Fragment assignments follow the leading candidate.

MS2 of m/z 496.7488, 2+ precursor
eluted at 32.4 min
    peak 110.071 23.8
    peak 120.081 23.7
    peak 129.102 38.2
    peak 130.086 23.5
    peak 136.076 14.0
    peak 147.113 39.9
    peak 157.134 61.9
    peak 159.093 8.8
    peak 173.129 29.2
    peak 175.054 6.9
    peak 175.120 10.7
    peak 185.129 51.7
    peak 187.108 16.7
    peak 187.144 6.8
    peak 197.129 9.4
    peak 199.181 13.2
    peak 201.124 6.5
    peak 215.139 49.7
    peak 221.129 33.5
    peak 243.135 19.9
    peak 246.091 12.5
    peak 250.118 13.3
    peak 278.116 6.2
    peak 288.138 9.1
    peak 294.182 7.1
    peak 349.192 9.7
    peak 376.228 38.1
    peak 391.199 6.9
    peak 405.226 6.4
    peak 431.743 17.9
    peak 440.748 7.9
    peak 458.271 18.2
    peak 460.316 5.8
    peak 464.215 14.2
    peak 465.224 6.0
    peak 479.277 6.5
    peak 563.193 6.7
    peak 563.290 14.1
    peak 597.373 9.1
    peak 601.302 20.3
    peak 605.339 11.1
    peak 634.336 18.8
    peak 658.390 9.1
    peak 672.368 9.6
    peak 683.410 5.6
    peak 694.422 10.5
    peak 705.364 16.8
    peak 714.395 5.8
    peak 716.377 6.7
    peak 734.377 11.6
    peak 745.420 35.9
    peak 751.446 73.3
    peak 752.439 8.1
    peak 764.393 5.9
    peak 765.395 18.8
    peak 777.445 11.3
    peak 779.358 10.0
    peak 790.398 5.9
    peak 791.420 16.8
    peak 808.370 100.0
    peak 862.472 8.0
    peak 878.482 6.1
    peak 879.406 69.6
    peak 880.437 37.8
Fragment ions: 147.113: y1 +K | 349.192: y3 +CV | 464.215: y4 +D | 563.290: y5 +V | 705.364: y7 +AA | 808.370: y8 +C | 879.406: y9 +A | 185.129: b2 +IA | 288.138: b3 +C | 129.102: y1-18 | 130.086: y1-17 | 157.134: a2 | 246.091: int. ACA
First choice: IACAAVDCVK, probability 99%
Calculated monoisotopic mass: 991.4831 Da
Error: -0.0 ppm
Intensity explained: 37%
Bonds covered: 7 of 9
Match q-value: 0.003
Protein: Protein disulfide-isomerase A5 (Pdia5, Q921X9)
Location: 447-456
Organism: Mus musculus
Order not shown by the fragments: C8-V9

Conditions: Organism(s): Mus musculus. Sample conditions: material: primary myoblasts; genotype: floxed control (Tnf flox); time: 2 days differentiation; extract: nuclear protein fraction. The sample was digested using trypsin. Spectra from Orbitrap Exploris 480, fragmentation method HCD.